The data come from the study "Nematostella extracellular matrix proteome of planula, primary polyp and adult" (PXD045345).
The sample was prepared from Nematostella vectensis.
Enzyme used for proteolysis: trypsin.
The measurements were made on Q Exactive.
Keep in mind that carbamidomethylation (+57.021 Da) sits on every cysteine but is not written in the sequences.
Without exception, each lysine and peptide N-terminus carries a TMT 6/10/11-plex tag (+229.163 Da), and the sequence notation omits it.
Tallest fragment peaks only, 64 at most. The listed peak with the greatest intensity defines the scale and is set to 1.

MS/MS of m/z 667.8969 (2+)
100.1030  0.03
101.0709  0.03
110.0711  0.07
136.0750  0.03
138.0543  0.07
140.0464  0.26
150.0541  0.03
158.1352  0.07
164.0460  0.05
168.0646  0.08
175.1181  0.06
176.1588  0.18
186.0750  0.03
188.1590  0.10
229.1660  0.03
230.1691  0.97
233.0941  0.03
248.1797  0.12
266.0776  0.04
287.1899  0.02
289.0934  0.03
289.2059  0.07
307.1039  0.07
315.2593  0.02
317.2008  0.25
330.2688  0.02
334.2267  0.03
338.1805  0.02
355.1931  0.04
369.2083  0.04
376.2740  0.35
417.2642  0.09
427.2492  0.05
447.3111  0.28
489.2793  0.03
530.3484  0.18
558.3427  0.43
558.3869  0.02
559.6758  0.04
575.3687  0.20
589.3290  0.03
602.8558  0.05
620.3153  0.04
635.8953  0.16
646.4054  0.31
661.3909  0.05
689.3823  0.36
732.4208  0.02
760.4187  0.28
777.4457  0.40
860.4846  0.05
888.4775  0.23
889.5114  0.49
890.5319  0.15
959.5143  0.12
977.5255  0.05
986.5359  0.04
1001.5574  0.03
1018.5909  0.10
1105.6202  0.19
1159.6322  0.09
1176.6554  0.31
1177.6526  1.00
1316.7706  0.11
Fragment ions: y1 +K = 376.2740, y2 +A = 447.3111, y3 +Q = 575.3687, y4 +A = 646.4054, y5 +M = 777.4457, y6 +I = 890.5319, y7 +Q = 1018.5909, b1 +S = 317.2008, b3 +QI = 558.3427, b4 +M = 689.3823, b5 +A = 760.4187, b6 +Q = 888.4775, b7 +A = 959.5143, y7-NH3 = 1001.5574, b2-H2O = 427.2492, a1 = 289.2059, a2 = 417.2642, a3 = 530.3484, a4 = 661.3909, a5 = 732.4208, a6 = 860.4846, imm. Q = 101.0709, tag ion = 230.1691
Likeliest peptide: SQIMAQAK (0.99)
Formula: C52[13C]8H105N13[15N]2O16S
Explained intensity: 54%
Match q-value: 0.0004
Taxon: Nematostella vectensis
Residues whose order the peaks leave open: none